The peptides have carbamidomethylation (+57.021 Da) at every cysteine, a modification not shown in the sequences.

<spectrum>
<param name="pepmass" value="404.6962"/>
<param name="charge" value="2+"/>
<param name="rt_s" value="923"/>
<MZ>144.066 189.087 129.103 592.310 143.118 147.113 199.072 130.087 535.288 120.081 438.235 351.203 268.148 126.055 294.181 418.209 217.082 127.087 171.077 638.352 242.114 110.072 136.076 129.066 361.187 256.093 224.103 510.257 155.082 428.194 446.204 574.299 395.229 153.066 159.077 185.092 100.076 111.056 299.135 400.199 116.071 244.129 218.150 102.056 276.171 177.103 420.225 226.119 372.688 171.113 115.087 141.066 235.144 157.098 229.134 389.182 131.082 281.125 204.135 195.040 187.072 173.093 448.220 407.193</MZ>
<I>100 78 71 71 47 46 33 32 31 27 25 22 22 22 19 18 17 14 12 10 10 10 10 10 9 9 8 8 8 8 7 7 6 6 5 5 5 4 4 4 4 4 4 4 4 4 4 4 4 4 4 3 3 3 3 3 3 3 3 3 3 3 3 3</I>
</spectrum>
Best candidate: DTGPSGFK (99%)
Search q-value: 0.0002
Protein's organism: Mus musculus
Assigned peaks: 120.081 immonium F; 127.087 GP-CO internal; 129.103 y1-H2O; 130.087 y1-NH3; 131.082 TG-CO internal; 141.066 TG-H2O internal; 147.113 y1; 155.082 GP internal; 157.098 PS-CO internal; 159.077 TG internal; 185.092 PS internal; 189.087 a2; 199.072 b2-H2O; 217.082 b2; 224.103 GPS-H2O internal; 242.114 GPS internal; 256.093 b3-H2O; 268.148 y5++; 276.171 y2-H2O; 294.181 y2; 299.135 GPSG internal; 351.203 y3; 389.182 PSGF internal; 420.225 y4-H2O; 438.235 y4; 535.288 y5; 574.299 y6-H2O; 592.310 y6

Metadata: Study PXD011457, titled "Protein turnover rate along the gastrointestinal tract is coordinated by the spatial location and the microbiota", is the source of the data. organism=Mus musculus. Recorded for this sample: fraction: SAX fraction pH 11. The digestion used trypsin. The method of fragmentation was HCD.